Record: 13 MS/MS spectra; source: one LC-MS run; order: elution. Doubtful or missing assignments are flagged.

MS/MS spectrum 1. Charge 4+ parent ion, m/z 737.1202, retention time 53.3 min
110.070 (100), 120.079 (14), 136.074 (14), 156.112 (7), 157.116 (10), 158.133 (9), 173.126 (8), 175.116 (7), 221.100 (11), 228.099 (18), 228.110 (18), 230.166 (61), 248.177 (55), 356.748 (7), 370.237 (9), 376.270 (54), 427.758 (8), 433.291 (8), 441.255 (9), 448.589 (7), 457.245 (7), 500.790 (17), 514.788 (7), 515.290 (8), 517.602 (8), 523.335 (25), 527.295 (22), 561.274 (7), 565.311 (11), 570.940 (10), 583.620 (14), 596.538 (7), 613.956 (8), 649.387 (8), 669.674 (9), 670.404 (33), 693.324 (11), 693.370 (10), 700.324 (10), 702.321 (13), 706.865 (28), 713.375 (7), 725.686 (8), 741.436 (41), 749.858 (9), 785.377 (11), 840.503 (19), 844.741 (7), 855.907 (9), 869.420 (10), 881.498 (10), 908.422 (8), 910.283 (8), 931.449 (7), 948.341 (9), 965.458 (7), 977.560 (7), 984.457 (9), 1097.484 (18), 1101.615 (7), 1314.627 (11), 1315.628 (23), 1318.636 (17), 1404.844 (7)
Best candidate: (+229.16)-LRGNPNFTPGEHC(+57.02)EEHVAFFK(+229.16) at M+1
Match confidence: 99%
Bond coverage: 10 of 20
Species: Mus musculus
Neutral mass: 2944.452 Da (M+1 peak)
Fragment ions:
- y1+ +K(+229.16), 376.270
- y2+ +F, 523.335
- y3+ +F, 670.404
- y4+ +A, 741.436
- y5+ +V, 840.503
- y6+ +H, 977.560
- y13++, 908.422
- b6+, 881.498
- b6++, 441.255
- b7++ +F, 514.788
- b8++ +T, 565.311
- b11++ +PGE, 706.865
- b15++, 984.457
- b16+++ +H, 702.321
- immonium H, 110.070
- immonium F, 120.079
- tag ion, 230.166
- b7++ 13C, 515.290

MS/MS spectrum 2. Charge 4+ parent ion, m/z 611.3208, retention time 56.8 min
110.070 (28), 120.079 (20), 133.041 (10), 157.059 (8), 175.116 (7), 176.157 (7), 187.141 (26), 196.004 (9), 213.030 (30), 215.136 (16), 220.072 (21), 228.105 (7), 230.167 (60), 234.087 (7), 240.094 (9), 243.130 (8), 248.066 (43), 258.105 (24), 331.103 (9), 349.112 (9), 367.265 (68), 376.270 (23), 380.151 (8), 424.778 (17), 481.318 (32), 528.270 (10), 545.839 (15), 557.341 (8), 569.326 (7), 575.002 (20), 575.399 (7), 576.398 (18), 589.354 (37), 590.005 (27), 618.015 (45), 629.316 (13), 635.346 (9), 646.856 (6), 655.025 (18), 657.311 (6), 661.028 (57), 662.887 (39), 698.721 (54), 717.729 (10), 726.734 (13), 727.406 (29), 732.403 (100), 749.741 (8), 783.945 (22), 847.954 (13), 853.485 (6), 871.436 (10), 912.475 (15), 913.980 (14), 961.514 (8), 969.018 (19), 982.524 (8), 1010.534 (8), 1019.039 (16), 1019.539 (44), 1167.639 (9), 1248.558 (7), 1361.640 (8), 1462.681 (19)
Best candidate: SC(+57.02)TLEERIEFSELDK(+229.16)K(+229.16)
Match confidence: 99%
Bond coverage: 14 of 15
Species: Mus musculus
Neutral mass: 2441.254 Da
Fragment ions:
- y1+ +K(+229.16), 376.270
- y2++ +K(+229.16), 367.265
- y3++ +D, 424.778
- y4++ +L, 481.318
- y5++ +E, 545.839
- y6++ +S, 589.354
- y7++ +F, 662.887
- y8++ +E, 727.406
- y9++ +I, 783.945
- y10+++ +R, 575.002
- y11+++ +E, 618.015
- y12+++ +E, 661.028
- y13+++ +L, 698.721
- y14+++ +T, 732.403
- b2+ +SC(+57.02), 248.066
- b3+ +T, 349.112
- y10-NH3++, 853.485
- y12-NH3++, 982.524
- b3-H2O+, 331.103
- a2+, 220.072
- internal TL-CO, 187.141
- internal TL, 215.136
- internal LE, 243.130
- internal LEER, 528.270
- immonium F, 120.079
- immonium C(cam), 133.041
- tag ion, 230.167

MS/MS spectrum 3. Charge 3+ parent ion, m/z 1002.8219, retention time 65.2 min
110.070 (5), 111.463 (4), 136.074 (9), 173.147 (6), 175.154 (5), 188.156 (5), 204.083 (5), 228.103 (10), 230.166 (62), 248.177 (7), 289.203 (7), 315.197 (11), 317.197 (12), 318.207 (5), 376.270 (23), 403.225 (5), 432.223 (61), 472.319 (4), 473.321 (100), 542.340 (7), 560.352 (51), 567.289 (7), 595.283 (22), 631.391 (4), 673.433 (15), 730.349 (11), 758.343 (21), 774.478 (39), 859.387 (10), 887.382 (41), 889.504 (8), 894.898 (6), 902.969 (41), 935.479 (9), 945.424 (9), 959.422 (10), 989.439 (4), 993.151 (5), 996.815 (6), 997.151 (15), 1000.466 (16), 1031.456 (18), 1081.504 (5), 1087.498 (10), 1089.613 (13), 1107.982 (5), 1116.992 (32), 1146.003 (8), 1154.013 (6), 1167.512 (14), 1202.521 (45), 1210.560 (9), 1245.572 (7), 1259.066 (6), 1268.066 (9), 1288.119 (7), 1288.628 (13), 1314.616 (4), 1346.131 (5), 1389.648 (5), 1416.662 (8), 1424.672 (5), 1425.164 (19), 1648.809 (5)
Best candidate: (+229.16)-SDYYELSDSRGSAQESLDTISPK(+229.16)
Match confidence: 99%
Bond coverage: 16 of 22
Species: Mus musculus
Neutral mass: 3005.444 Da
Fragment ions:
- y1+ +K(+229.16), 376.270
- y2+ +P, 473.321
- y3+ +S, 560.352
- y4+ +I, 673.433
- y5+ +T, 774.478
- y6+ +D, 889.504
- y8+ +SL, 1089.613
- y15++, 902.969
- y21++, 1288.119
- b1+ +(+229.16)-S, 317.197
- b2+ +D, 432.223
- b3+ +Y, 595.283
- b4+ +Y, 758.343
- b5+ +E, 887.382
- b6+ +L, 1000.466
- b7+ +S, 1087.498
- b8+ +D, 1202.521
- b14++, 894.898
- b15++ +E, 959.422
- b18++ +SLD, 1116.992
- b19++ +T, 1167.512
- y3-H2O+, 542.340
- b18-H2O++, 1107.982
- b21-NH3++, 1259.066
- a1+, 289.203
- a3+, 567.289
- a4+, 730.349
- a5+, 859.387
- prec-H2O+++, 996.815
- prec-NH3+++, 997.151
- immonium Y, 136.074
- tag ion, 230.166
- y21++ 13C, 1288.628

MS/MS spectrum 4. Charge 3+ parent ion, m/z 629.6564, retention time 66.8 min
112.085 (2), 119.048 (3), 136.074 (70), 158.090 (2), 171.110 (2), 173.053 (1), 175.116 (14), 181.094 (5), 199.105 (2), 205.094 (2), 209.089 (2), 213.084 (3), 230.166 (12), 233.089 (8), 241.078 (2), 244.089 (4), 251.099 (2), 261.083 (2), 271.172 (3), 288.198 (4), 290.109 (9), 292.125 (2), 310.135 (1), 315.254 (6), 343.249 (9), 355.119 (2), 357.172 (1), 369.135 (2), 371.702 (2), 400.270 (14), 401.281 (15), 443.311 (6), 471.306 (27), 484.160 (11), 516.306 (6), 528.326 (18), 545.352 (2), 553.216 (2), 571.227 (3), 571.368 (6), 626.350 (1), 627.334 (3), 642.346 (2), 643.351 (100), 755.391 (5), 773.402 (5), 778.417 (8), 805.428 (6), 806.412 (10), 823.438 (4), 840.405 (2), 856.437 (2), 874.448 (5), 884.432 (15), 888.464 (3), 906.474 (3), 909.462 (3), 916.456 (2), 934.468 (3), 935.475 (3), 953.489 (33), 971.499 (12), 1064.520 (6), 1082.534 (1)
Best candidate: no confident match
Neutral mass: 1885.947 Da

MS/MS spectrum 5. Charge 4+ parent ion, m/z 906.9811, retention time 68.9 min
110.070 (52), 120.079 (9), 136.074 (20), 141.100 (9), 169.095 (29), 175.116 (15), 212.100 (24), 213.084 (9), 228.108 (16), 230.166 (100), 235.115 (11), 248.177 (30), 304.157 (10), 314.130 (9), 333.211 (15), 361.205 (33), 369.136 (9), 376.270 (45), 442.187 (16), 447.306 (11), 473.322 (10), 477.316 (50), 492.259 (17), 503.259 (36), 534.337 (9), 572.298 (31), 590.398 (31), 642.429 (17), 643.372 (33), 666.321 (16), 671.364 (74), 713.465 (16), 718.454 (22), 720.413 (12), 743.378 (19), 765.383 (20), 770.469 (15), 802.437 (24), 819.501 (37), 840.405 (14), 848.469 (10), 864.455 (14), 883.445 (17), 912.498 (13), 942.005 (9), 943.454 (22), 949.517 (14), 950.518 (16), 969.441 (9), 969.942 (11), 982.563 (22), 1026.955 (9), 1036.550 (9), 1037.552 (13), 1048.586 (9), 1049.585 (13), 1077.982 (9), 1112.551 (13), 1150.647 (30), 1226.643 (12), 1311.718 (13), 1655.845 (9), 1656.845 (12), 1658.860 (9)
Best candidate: (+229.16)-MPNVPN(+0.98)TQPAIMK(+229.16)PTEEHPAYTQITK(+229.16)
Match confidence: 75%
Other candidates: (+229.16)-MPNVPNTQPAIMK(+229.16)PTEEHPAYTQITK(+229.16) at M+1 (prob. 10%)
Species: Mus musculus
Neutral mass: 3623.895 Da
Fragment ions (top candidate):
- y1+ +K(+229.16), 376.270
- y2+ +T, 477.316
- y3+ +I, 590.398
- y4+ +Q, 718.454
- y5+ +T, 819.501
- y6+ +Y, 982.563
- y8+ +PA, 1150.647
- b1+ +(+229.16)-M, 361.205
- b3+ +PN, 572.298
- b4+ +V, 671.364
- b6+ +PN(+0.98), 883.445
- b8+ +TQ, 1112.551
- a1+, 333.211
- a4+, 643.372
- internal PN(+0.98)T, 314.130
- internal PN(+0.98)TQ, 442.187
- internal PAIMK(+229.16), 770.469
- immonium H, 110.070
- immonium Y, 136.074
- tag ion, 230.166

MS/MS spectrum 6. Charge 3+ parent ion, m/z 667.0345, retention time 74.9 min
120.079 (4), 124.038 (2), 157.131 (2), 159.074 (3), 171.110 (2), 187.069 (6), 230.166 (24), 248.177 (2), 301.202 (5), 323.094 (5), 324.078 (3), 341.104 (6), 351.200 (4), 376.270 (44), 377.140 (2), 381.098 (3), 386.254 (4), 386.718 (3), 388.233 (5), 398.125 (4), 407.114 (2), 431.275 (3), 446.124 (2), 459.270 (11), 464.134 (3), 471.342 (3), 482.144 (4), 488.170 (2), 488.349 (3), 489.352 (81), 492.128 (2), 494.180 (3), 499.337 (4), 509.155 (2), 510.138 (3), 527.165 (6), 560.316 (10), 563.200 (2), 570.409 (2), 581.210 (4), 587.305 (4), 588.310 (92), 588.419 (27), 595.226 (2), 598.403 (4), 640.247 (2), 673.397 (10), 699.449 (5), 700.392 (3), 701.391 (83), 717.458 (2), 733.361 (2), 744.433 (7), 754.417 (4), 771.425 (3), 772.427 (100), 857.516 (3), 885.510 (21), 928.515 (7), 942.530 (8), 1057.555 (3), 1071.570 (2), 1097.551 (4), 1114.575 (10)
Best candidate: (+229.16)-ASAELALGENN(-17.03)EVLK(+229.16)
Match confidence: 35%
Other candidates: (+229.16)-ASAELALGEN(-17.03)NEVLK(+229.16) (prob. 35%)
Neutral mass: 1998.082 Da
Fragment ions (top candidate):
- y1+ +K(+229.16), 376.270
- y2+ +L, 489.352
- y3+ +V, 588.419
- y4+ +E, 717.458
- y6+ +NN(-17.03), 928.515
- y7+ +E, 1057.555
- y8+ +G, 1114.575
- b1+ +(+229.16)-A, 301.202
- b2+ +S, 388.233
- b3+ +A, 459.270
- b4+ +E, 588.310
- b5+ +L, 701.391
- b6+ +A, 772.427
- b7+ +L, 885.510
- b8+ +G, 942.530
- b9+ +E, 1071.570
- y2-H2O+, 471.342
- y3-H2O+, 570.409
- y4-H2O+, 699.449
- y8-NH3+, 1097.551
- b6-H2O+, 754.417
- a3+, 431.275
- a4+, 560.316
- a5+, 673.397
- a6+, 744.433
- a7+, 857.516
- internal SA, 159.074
- internal LG, 171.110
- internal GE, 187.069
- internal ENN(-17.03)-H2O, 323.094
- internal ENN(-17.03), 341.104
- internal GENN(-17.03), 398.125
- tag ion, 230.166

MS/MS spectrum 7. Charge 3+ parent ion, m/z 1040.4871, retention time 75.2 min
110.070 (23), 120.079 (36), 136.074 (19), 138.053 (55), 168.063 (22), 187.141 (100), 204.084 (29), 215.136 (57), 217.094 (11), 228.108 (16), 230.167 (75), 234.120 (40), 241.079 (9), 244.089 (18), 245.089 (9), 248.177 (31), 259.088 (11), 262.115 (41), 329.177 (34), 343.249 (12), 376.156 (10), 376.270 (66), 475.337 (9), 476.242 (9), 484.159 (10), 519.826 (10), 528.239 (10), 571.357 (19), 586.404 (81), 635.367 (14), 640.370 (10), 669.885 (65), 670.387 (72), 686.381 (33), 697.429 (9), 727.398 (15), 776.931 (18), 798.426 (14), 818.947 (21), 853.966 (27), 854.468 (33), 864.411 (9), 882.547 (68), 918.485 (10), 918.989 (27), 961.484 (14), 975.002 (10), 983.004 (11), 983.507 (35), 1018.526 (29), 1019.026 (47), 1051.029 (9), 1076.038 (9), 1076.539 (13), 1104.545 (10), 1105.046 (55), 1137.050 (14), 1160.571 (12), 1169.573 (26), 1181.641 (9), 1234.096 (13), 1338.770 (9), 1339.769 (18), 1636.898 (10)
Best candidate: TLNFNEEGDAEEAM(+15.99)VDNWRPAQPLK(+229.16)
Match confidence: 90%
Bond coverage: 10 of 24
Species: Mus musculus
Neutral mass: 3118.439 Da
Fragment ions:
- y1+ +K(+229.16), 376.270
- y3+ +PL, 586.404
- y6+ +PAQ, 882.547
- y7++ +R, 519.826
- y9+ +NW, 1338.770
- y9++, 669.885
- y10++ +D, 727.398
- y11++ +V, 776.931
- b2+ +TL, 215.136
- b3+ +N, 329.177
- b4+ +F, 476.242
- y4-NH3+, 697.429
- a2+, 187.141
- internal GDA, 244.089
- internal NFN, 376.156
- immonium F, 120.079
- tag ion, 230.167
- y9++ 13C, 670.387

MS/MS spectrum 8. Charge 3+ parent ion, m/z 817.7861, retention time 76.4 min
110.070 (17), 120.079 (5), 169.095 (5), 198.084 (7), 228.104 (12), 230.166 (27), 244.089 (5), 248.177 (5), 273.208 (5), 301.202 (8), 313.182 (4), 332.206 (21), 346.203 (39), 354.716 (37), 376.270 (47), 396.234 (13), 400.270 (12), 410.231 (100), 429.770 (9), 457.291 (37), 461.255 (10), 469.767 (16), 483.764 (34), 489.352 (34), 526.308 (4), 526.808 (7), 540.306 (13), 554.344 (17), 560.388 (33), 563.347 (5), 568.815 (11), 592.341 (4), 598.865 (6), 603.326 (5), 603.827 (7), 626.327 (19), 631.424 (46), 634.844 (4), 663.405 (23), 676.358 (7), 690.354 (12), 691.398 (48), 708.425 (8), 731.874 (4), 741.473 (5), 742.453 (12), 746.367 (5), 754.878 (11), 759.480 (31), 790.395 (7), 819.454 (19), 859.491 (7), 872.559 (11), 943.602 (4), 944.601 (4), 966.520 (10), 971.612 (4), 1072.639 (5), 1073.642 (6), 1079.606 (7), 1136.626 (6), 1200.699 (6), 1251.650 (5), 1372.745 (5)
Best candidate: (+229.16)-AVGPHQFLGN(+0.98)QEAIQAAIK(+229.16)
Match confidence: 99%
Bond coverage: 18 of 18
Species: Mus musculus
Neutral mass: 2450.336 Da
Fragment ions:
- y1+ +K(+229.16), 376.270
- y2+ +I, 489.352
- y3+ +A, 560.388
- y4+ +A, 631.424
- y5+ +Q, 759.480
- y6+ +I, 872.559
- y7+ +A, 943.602
- y8+ +E, 1072.639
- y9+ +Q, 1200.699
- y11+ +GN(+0.98), 1372.745
- b1+ +(+229.16)-A, 301.202
- b2+ +V, 400.270
- b3+ +G, 457.291
- b4+ +P, 554.344
- b5+ +H, 691.398
- b5++, 346.203
- b6+ +Q, 819.454
- b6++, 410.231
- b7+ +F, 966.520
- b7++, 483.764
- b8+ +L, 1079.606
- b8++, 540.306
- b9+ +G, 1136.626
- b9++, 568.815
- b10+ +N(+0.98), 1251.650
- b10++, 626.327
- b11++ +Q, 690.354
- b12++ +E, 754.878
- b13++ +A, 790.395
- y5-NH3+, 742.453
- y9-NH3++, 592.341
- b12-NH3++, 746.367
- a1+, 273.208
- a5+, 663.405
- internal N(+0.98)Q, 244.089
- internal AIQ, 313.182
- immonium H, 110.070
- immonium F, 120.079
- tag ion, 230.166
- y7+ 13C, 944.601
- y8+ 13C, 1073.642

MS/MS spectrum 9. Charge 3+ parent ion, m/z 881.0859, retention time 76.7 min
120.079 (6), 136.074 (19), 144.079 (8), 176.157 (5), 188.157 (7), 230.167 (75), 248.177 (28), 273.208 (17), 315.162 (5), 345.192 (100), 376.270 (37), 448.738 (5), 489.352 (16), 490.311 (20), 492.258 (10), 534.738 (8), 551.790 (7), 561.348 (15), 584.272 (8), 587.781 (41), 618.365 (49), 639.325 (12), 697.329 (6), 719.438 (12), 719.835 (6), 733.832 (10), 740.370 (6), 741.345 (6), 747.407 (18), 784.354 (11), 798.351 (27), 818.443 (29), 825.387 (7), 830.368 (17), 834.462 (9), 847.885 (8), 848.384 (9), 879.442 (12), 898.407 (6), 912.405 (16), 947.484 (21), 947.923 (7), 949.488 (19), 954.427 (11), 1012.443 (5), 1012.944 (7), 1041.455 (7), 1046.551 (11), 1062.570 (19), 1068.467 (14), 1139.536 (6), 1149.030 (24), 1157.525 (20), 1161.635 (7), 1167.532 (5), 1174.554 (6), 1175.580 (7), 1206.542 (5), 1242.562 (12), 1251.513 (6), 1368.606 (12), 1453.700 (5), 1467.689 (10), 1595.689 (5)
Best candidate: (+229.16)-N(+0.98)FFTRYDYEEVEAEGANK(+229.16)
Match confidence: 99%
Bond coverage: 15 of 17
Species: Mus musculus
Neutral mass: 2640.236 Da
Fragment ions:
- y1+ +K(+229.16), 376.270
- y2+ +N, 490.311
- y3+ +A, 561.348
- y4+ +G, 618.365
- y5+ +E, 747.407
- y6+ +A, 818.443
- y7+ +E, 947.484
- y8+ +V, 1046.551
- y11+ +YEE, 1467.689
- y17++, 1149.030
- b1+ +(+229.16)-N(+0.98), 345.192
- b2+ +F, 492.258
- b3+ +F, 639.325
- b4+ +T, 740.370
- b5++ +R, 448.738
- b7+ +YD, 1174.554
- b7++, 587.781
- b9++ +YE, 733.832
- b10+ +E, 1595.689
- b10++, 798.351
- b11++ +V, 847.885
- b12++ +E, 912.405
- b13++ +A, 947.923
- b14++ +E, 1012.443
- b5-NH3+, 879.442
- b7-NH3+, 1157.525
- immonium F, 120.079
- immonium Y, 136.074
- tag ion, 230.167
- b11++ 13C, 848.384
- b14++ 13C, 1012.944

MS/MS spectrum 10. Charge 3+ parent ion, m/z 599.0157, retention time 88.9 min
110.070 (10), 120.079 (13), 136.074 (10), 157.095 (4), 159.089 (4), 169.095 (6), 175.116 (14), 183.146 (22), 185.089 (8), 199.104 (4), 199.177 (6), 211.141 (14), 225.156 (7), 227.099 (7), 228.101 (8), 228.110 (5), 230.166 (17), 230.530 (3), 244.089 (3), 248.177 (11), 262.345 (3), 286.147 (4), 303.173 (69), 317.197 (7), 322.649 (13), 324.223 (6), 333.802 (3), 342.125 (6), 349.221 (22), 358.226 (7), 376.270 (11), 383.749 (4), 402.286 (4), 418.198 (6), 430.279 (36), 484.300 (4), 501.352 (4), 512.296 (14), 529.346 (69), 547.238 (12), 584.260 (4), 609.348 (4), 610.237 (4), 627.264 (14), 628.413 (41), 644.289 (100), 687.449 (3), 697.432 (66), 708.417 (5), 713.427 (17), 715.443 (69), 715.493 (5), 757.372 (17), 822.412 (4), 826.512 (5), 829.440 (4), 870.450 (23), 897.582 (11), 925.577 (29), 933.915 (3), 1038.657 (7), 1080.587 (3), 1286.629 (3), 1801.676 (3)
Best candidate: (+229.16)-SIVVSPILIPEN(+0.98)QR
Match confidence: 99%
Bond coverage: 12 of 13
Neutral mass: 1794.025 Da
Fragment ions:
- y1+ +R, 175.116
- y2+ +Q, 303.173
- y3+ +N(+0.98), 418.198
- y4+ +E, 547.238
- y5+ +P, 644.289
- y5++, 322.649
- y6+ +I, 757.372
- y7+ +L, 870.450
- y9+ +PI, 1080.587
- b1+ +(+229.16)-S, 317.197
- b2+ +I, 430.279
- b3+ +V, 529.346
- b4+ +V, 628.413
- b5+ +S, 715.443
- b7+ +PI, 925.577
- b8+ +L, 1038.657
- y2-NH3+, 286.147
- y5-NH3+, 627.264
- b5-H2O+, 697.432
- a2+, 402.286
- a3+, 501.352
- a5+, 687.449
- a7+, 897.582
- internal SP-CO, 157.095
- internal PI-CO, 183.146
- internal SP, 185.089
- internal PE-CO, 199.104
- internal PI, 211.141
- internal PE, 227.099
- internal N(+0.98)Q, 244.089
- internal PIL, 324.223
- internal PEN(+0.98), 342.125
- tag ion, 230.166

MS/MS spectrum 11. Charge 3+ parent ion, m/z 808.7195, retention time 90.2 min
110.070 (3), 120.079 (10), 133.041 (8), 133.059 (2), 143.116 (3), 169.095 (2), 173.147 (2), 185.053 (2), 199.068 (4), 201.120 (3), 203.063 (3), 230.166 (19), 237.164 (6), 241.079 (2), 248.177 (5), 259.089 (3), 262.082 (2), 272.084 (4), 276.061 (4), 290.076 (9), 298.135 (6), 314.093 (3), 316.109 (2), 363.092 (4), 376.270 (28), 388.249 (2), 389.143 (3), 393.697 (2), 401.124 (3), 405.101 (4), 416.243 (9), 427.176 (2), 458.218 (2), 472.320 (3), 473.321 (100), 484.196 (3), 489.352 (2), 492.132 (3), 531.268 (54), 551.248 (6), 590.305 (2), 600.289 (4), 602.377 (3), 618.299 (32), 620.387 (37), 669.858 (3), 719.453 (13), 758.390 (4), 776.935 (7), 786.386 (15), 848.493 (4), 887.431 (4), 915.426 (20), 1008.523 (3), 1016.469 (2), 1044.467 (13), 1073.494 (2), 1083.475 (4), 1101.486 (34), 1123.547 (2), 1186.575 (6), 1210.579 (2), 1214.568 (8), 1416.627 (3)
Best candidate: (+229.16)-WN(+0.98)SPAEEGLSDC(+57.02)EVFPK(+229.16)
Match confidence: 99%
Bond coverage: 15 of 16
Species: Mus musculus
Neutral mass: 2423.137 Da
Fragment ions:
- y1+ +K(+229.16), 376.270
- y2+ +P, 473.321
- y2++, 237.164
- y3+ +F, 620.387
- y4+ +V, 719.453
- y5+ +E, 848.493
- y6+ +C(+57.02), 1008.523
- y7+ +D, 1123.547
- y8+ +S, 1210.579
- b1+ +(+229.16)-W, 416.243
- b2+ +N(+0.98), 531.268
- b3+ +S, 618.299
- b5+ +PA, 786.386
- b6+ +E, 915.426
- b7+ +E, 1044.467
- b8+ +G, 1101.486
- b9+ +L, 1214.568
- b11+ +SD, 1416.627
- y3-H2O+, 602.377
- b3-H2O+, 600.289
- b8-H2O+, 1083.475
- a1+, 388.249
- a3+, 590.305
- a5+, 758.390
- a6+, 887.431
- a7+, 1016.469
- a8+, 1073.494
- a9+, 1186.575
- internal PA, 169.095
- internal N(+0.98)S-H2O, 185.053
- internal LS, 201.120
- internal N(+0.98)S, 203.063
- internal EE-H2O, 241.079
- internal EE, 259.089
- internal C(+57.02)E-CO, 262.082
- internal DC(+57.02), 276.061
- internal C(+57.02)E, 290.076
- internal PAE, 298.135
- internal EEG, 316.109
- internal SDC(+57.02), 363.092
- internal C(+57.02)EV, 389.143
- internal DC(+57.02)E, 405.101
- internal PAEE, 427.176
- internal PAEEG, 484.196
- internal SDC(+57.02)E, 492.132
- immonium F, 120.079
- immonium C(cam), 133.041
- tag ion, 230.166

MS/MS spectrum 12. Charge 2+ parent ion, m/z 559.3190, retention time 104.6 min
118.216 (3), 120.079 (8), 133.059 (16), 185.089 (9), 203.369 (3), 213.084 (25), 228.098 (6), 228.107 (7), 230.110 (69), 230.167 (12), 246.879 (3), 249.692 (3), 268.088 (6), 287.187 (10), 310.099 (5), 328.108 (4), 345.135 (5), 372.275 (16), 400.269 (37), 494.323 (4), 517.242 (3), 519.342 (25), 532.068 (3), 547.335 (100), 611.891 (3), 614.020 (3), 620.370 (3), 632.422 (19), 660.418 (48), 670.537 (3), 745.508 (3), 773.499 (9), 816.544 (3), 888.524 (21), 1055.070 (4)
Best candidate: (+229.16)-GLFIIDPN
Match confidence: 99%
Bond coverage: 7 of 7
Neutral mass: 1116.623 Da
Fragment ions:
- y1+ +N, 133.059
- y2+ +P, 230.110
- y3+ +D, 345.135
- b1+ +(+229.16)-G, 287.187
- b2+ +L, 400.269
- b3+ +F, 547.335
- b4+ +I, 660.418
- b5+ +I, 773.499
- b6+ +D, 888.524
- y2-NH3+, 213.084
- y3-NH3+, 328.108
- a2+, 372.275
- a3+, 519.342
- a4+, 632.422
- a5+, 745.508
- immonium F, 120.079
- tag ion, 230.167

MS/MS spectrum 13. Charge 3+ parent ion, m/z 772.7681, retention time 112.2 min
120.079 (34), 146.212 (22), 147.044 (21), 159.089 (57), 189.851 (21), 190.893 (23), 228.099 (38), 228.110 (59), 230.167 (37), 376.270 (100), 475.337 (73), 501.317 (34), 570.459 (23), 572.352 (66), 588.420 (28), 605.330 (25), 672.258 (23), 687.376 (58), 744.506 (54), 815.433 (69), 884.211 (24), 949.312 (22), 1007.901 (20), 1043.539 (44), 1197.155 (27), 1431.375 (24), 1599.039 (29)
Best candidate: (+229.16)-SALAN(+0.98)QIDWTEIGVIVK(+229.16)
Match confidence: 99%
Bond coverage: 9 of 16
Species: Mus musculus
Neutral mass: 2315.282 Da
Fragment ions:
- y1+ +K(+229.16), 376.270
- y2+ +V, 475.337
- y3+ +I, 588.420
- y5+ +GV, 744.506
- b3+ +(+229.16)-SAL, 501.317
- b4+ +A, 572.352
- b5+ +N(+0.98), 687.376
- b6+ +Q, 815.433
- b8+ +ID, 1043.539
- immonium W, 159.089
- tag ion, 230.167

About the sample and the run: Sample species: Mus musculus. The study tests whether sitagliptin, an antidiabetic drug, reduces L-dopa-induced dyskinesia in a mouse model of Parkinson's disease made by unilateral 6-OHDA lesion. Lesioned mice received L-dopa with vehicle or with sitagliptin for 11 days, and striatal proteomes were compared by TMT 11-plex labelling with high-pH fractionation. Sample conditions: run type: fraction series; material: striatum; mixed conditions: vehicle + L-dopa and sitagliptin + L-dopa; fraction: fraction 07. Digestion was done with trypsin. Note that the data were acquired on Orbitrap Exploris 240 with HCD fragmentation.